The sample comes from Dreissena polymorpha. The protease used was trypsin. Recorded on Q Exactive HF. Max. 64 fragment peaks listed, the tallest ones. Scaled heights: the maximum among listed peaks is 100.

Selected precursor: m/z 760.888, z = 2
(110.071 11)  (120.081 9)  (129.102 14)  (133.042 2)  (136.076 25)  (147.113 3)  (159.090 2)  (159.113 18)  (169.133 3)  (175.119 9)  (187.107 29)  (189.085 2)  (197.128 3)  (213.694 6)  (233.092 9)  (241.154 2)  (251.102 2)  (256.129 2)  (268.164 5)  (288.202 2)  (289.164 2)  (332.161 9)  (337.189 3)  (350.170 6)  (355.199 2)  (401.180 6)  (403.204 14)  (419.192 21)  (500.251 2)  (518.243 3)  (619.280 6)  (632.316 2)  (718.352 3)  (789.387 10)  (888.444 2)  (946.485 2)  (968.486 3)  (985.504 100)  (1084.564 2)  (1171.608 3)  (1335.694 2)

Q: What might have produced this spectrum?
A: SVYSVPVAVTDNGGR
Confidence: very high, 99%

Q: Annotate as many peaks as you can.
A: 985.504 [y10], 187.107 [b2], 136.076 [Imm-Y], 419.192 [b4-H2O], 159.113 [a2], 403.204 [y4], 789.387 [y8], 332.161 [b3-H2O], 233.092 [int YS-H2O], 175.119 [y1], 350.170 [b3], 619.280 [y6], 268.164 [int PVA], 169.133 [int VP-CO], 718.352 [y7], 968.486 [y10-NH3], 1171.608 [y12], 197.128 [int VP], 251.102 [int YS], 1084.564 [y11], 289.164 [y3], 888.444 [y9]

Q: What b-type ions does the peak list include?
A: b2 and b3.

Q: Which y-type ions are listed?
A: y1, y3, y4, y6, y7, y8, y9, y10, y11 and y12.

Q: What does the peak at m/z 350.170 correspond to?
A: m/z 350.170 is due to b3, that is, the first 3 residues (SVY), charge 1+.

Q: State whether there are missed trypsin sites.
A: It has none.